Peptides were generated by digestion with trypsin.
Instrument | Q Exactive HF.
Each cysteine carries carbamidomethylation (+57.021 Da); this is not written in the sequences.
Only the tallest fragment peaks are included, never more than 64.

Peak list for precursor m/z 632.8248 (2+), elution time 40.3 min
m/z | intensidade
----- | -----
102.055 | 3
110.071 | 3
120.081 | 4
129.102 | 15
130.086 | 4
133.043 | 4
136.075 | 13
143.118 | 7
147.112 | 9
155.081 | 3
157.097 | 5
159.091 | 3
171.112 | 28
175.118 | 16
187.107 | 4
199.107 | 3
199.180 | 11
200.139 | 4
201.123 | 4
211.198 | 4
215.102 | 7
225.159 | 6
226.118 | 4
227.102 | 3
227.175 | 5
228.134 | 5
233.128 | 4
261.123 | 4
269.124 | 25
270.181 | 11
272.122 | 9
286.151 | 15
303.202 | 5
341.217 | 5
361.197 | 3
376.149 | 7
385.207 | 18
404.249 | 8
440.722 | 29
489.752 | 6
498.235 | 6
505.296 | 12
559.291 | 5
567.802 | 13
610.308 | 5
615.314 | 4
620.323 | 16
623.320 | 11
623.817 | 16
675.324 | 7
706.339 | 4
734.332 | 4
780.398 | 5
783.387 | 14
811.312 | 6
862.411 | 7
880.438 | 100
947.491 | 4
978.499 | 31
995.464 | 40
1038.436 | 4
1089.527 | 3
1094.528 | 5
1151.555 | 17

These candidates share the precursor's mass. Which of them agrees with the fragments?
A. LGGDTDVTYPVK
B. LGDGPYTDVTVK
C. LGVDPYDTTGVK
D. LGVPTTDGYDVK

Answer: C (LGVDPYDTTGVK).

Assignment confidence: 99%
Annotation: 880.44 (y8), 995.46 (y9), 440.72 (y8 2+), 171.11 (b2), 385.21 (b4), 1151.56 (y11), 623.82 (prec-H2O 2+), 620.32 (y6), 129.10 (y1-H2O), 783.39 (y7), 136.08 (immonium Y), 505.30 (y5), 270.18 (b3), 272.12 (int. GVD), 147.11 (y1), 404.25 (y4), 376.15 (int. DPY), 143.12 (a2), 215.10 (int. VD), 498.24 (y9 2+), 157.10 (int. GV), 1094.53 (y10), 303.20 (y3), 130.09 (y1-NH3), 187.11 (int. VD-CO), 233.13 (int. PY-CO), 261.12 (int. PY)